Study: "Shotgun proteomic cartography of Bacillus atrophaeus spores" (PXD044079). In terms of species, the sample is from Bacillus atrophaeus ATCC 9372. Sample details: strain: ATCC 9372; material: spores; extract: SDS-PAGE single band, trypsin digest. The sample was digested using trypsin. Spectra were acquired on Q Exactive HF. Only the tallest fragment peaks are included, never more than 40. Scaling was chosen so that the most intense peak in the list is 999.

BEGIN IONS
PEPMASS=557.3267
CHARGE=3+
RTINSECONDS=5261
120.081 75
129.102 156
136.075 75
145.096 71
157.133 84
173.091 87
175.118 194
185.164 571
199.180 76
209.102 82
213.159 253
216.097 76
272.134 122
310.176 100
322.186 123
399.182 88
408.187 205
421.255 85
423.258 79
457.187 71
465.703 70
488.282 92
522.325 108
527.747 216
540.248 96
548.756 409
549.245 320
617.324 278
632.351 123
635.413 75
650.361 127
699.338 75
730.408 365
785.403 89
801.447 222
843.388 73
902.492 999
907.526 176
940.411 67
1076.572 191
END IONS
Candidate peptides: {"AHLVQTIGNTIVLYK": 0.99}
Modifications: none; Error: +1.2 ppm; Intensity explained: 19%; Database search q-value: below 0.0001; Source protein: RNA-binding protein (BATR1942_11145, A0ABM5LZD7); Taxon: Bacillus atrophaeus; Residues the ladder does not order: A1-H2, Q5-T6, G8-T10, Y14-K15
Labelled peaks:
- 907.53: y8
- 129.10: y1-H2O
- 650.36: b6
- 322.19: b3
- 632.35: b6-H2O
- 522.33: y4
- 310.18: y2
- 421.26: b4
- 209.10: b2
- 423.26: y3
- 635.41: y5
- 136.08: imm(Y)
Likely also present: LVTALEEIAR, 2+, precursor 557.83. Ions: y1 175.12, b2 213.16, y4 488.28, y5 617.32, y6 730.41, y7 801.45, y8 902.49